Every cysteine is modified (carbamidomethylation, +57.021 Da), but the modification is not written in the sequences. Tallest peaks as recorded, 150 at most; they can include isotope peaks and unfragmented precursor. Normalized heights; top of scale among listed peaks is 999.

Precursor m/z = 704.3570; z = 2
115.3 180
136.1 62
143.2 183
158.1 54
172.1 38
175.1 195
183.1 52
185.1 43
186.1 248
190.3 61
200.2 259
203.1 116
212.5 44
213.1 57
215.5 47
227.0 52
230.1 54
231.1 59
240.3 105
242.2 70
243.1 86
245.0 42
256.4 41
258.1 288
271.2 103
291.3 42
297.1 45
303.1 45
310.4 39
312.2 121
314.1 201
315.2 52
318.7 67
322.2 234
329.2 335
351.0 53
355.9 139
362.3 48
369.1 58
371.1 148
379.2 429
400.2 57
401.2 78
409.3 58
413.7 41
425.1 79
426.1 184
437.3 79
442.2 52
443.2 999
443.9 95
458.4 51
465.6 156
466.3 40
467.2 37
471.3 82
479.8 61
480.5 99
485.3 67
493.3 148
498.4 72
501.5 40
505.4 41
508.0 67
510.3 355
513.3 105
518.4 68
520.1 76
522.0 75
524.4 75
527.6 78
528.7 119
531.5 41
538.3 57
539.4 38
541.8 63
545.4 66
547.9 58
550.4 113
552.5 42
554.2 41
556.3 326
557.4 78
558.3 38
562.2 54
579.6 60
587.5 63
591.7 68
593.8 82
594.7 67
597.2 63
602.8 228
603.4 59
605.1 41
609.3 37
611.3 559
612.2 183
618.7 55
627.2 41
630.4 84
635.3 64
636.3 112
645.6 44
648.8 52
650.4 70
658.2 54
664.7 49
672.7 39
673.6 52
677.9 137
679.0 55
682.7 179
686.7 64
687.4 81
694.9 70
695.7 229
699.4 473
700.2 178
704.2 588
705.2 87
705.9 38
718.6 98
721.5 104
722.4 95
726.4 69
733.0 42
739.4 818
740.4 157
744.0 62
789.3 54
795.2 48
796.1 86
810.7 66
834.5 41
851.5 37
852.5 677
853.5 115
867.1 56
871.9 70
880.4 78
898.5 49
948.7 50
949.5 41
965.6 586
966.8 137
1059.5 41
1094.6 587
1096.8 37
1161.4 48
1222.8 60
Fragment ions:
175.1 → y1 +R
322.2 → y2 +F
379.2 → y3 +G
510.3 → y4 +M
611.3 → y5 +T
739.4 → y6 +Q
852.5 → y7 +L
965.6 → y8 +L
1094.6 → y9 +E
186.1 → b2 +(carb)-AA
314.1 → b3 +Q
443.2 → b4 +E
556.3 → b5 +L
898.5 → b8 +LQT
493.3 → y4-NH3
834.5 → y7-H2O
297.1 → b3-NH3
425.1 → b4-H2O
426.1 → b4-NH3
538.3 → b5-H2O
880.4 → b8-H2O
557.4 → b5+i
612.2 → y5+i
740.4 → y6+i
853.5 → y7+i
966.8 → y8+i
Best hit: (carb)-AAQELLQTMGFR (high, 85%)
Modified residues: carbamylation on the N-terminus | Formula: C60H98N18O19S | Share of listed intensity explained: 42% | Bonds covered: 10 of 11 | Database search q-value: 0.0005 | Source protein: 4-hydroxy-3-methylbut-2-en-1-yl diphosphate synthase (flavodoxin) (ispG, A0A2N9AUL0) | Order not shown by the fragments: A1-A2

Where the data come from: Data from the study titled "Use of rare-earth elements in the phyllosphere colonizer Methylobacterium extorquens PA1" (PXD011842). Organism of origin: Methylorubrum extorquens PA1. Recorded for this sample: strain: PA1; material: bacterial cells. Enzymatic digestion was performed using trypsin. The spectra come from Orbitrap Fusion, and fragmentation was by HCD. Low-resolution MS/MS; allow 0.5 m/z on fragment masses.